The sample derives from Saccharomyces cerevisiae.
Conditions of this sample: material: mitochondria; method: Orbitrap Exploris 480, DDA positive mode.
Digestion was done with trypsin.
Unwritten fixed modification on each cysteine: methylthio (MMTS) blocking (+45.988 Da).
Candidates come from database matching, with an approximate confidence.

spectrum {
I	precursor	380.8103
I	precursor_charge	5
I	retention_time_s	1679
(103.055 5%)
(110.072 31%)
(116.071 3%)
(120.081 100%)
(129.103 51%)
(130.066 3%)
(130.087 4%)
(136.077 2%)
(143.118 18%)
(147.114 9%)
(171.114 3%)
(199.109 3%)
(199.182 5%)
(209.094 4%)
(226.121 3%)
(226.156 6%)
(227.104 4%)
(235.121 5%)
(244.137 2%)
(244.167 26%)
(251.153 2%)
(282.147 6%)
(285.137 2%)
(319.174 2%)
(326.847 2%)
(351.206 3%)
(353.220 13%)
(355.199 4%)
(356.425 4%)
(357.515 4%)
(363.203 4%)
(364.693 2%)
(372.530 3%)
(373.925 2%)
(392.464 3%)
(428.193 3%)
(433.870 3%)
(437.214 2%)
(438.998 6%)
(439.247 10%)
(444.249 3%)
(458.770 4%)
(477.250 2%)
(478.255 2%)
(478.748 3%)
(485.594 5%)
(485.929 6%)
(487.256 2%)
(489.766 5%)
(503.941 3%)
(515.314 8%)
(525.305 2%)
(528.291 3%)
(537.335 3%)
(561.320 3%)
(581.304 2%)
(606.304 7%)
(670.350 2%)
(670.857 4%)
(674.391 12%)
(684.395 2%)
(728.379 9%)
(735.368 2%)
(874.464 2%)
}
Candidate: FGIKPEIHHIFHAEPK (confident)
Modifications: none; Calculated monoisotopic mass: 1899.0155 Da; Mass error: -0.2 ppm; Source protein: Dolichyl-diphosphooligosaccharide--protein glycosyltransferase subunit SWP1 (SWP1, Q02795); Location: 174-189; Species: Saccharomyces cerevisiae; Neutral mass: 1899.015 Da; Residues the ladder does not order: F1-I3, P5-I7, H9-I10, A13-E14
Marked peaks: imm. H 110.072, imm. F 120.081, y1-H2O 129.103, y1-NH3 130.087, int GI-CO 143.118, y1 147.114, int GI 171.114, int PE-CO 199.109, int PE-H2O 209.094, y2-H2O 226.156, int PE 227.104, y2 244.167, int IH 251.153, int FH 285.137, y8 3+ 326.847, y3-H2O 355.199, y6 2+ 364.693, y9 3+ 372.530, y4 444.249, int PEIH 477.250, y12 3+ 485.594, y12 3+ iso1 485.929, y8 2+ 489.766, y13 3+ 528.291, y5 581.304, y11-H2O 2+ 670.350, y11-H2O 2+ iso1 670.857, y6 728.379